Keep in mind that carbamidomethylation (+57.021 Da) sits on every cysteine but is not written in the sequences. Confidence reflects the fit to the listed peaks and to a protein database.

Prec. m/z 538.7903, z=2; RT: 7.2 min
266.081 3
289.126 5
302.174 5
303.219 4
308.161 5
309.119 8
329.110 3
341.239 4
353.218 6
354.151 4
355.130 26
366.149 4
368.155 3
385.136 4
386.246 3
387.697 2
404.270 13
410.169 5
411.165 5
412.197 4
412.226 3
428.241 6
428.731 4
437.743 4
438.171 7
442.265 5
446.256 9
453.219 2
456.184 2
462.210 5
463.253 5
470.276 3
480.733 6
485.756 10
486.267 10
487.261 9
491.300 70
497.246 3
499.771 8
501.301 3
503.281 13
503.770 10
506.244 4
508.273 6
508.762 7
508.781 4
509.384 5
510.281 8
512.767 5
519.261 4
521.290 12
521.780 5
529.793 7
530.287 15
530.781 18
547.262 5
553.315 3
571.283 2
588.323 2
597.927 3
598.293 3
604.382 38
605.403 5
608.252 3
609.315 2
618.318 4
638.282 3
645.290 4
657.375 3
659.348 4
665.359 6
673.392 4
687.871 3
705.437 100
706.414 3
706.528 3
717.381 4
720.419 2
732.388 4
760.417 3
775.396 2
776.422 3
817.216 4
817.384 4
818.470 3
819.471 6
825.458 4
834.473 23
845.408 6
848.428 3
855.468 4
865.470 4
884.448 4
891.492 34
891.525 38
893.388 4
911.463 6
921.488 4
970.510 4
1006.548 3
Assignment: ANGETISTKR
ID confidence: confident
Modifications: none
Elemental formula: C43H77N15O17
Error: +3.6 ppm
Explained intensity: 48%
Bond coverage: 8 of 9
Precursor neutral mass: 1075.566 Da
Residues whose order the peaks leave open: K9-R10
Fragment ions:
* 705.437 = y6
* 491.300 = y4
* 604.382 = y5
* 891.492 = y8
* 355.130 = b4-NH3
* 834.473 = y7
* 530.287 = precursor-NH3²⁺
* 503.281 = y9²⁺
* 404.270 = y3
* 446.256 = y8²⁺
* 529.793 = precursor-H2O²⁺
* 353.218 = y6²⁺
* 302.174 = int TIS
* 303.219 = y2
* 354.151 = b4-H2O
* 437.743 = y8-NH3²⁺
* 884.448 = b9-H2O
* 386.246 = y3-H2O
* 456.184 = b5-NH3

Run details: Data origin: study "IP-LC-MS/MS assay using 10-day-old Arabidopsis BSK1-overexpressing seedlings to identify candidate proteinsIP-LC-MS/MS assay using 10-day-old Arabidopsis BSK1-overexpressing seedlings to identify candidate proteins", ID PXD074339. The sample material stems from Arabidopsis thaliana. Experimental condition: material: seedlings; time: 10 days; extract: anti-GFP immunoprecipitation. Digested with trypsin. Measured on timsTOF Pro (CID).